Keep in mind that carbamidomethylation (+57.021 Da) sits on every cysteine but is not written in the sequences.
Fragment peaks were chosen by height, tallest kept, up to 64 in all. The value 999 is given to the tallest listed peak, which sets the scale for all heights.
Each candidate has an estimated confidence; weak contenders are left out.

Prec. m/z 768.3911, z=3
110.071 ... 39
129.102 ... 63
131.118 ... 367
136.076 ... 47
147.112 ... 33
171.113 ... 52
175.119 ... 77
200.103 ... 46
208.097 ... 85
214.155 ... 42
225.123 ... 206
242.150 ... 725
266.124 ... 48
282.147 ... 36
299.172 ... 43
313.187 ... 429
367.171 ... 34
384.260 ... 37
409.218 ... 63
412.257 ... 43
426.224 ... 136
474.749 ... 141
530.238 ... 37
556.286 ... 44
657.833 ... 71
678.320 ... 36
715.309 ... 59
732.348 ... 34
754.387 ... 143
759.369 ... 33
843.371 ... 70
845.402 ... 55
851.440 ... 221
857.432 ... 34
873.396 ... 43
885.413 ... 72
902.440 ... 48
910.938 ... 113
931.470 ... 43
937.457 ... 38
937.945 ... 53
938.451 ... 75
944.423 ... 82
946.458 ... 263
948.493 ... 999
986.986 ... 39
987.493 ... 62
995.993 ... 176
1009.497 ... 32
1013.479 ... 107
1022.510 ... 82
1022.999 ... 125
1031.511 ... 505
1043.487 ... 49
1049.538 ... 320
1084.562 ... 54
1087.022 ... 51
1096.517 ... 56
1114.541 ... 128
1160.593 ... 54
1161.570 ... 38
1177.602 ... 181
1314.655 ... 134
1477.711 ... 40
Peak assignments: y1 (175.119) | y3 (409.218) | y4 (556.286) | y6 (754.387) | y7 (851.440) | y7++ (426.224) | y8 (948.493) | y8++ (474.749) | y9 (1049.538) | y10 (1177.602) | y11 (1314.655) | y11++ (657.833) | y12 (1477.711) | y15++ (910.938) | y16++ (946.458) | y17++ (995.993) | y18++ (1031.511) | b2 (242.150) | b3 (313.187) | b4 (412.257) | y8-NH3 (931.470) | y14-NH3++ (845.402) | y16-H2O++ (937.457) | y16-NH3++ (937.945) | y17-H2O++ (986.986) | y18-H2O++ (1022.510) | y18-NH3++ (1022.999) | y19-NH3++ (1087.022) | b2-NH3 (225.123) | a2 (214.155) | a4 (384.260) | int(AV) (171.113) | int(QA) (200.103) | int(HQ) (266.124) | int(QAV) (299.172) | int(HQT) (367.171) | int(QTYH) (530.238) | H immonium (110.071) | Y immonium (136.076) | y16-NH3++ isotope (938.451) | y17-H2O++ isotope (987.493)
Hits:
1) LQAVANQTYHQTPPPTFSFR, probability 0.99
Chemical formula: C105H155N29O30
Calculated monoisotopic mass: 2302.1495 Da
Matched intensity: 79%
Measured neutral mass: 2302.151 Da
Residues the ladder does not order: L1-Q2, N6-T8, P15-T16, S18-F19

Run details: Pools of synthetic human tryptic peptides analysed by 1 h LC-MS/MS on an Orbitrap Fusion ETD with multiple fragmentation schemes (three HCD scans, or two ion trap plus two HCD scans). Recorded for this sample: run type: standard. Fragmentation by HCD. These are synthetic peptides, not a digest.